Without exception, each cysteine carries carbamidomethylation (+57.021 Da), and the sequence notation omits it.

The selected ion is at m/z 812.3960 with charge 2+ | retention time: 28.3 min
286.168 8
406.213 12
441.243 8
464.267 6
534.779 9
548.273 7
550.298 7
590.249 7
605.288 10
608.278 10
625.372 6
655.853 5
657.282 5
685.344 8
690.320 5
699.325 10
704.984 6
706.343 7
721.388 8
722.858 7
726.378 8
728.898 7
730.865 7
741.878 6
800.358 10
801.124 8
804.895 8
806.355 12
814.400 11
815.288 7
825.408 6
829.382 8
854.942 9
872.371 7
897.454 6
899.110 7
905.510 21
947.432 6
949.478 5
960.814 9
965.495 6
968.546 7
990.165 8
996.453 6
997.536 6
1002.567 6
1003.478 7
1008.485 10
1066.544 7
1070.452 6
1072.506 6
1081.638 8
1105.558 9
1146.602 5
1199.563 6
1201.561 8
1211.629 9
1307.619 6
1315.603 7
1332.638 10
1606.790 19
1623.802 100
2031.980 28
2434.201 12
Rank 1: YKNW[+15.9949]PESVYFFK
P(correct): 0.40
Ions assigned:
b3 406.213
y3 441.243
b4 608.278
y11(2+) 730.865
y9-NH3 1201.561
y10-NH3 1315.603
y10 1332.638

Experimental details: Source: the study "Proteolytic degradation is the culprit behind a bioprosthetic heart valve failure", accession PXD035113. Sample origin: Homo sapiens. The protease here was trypsin. The data come from maXis.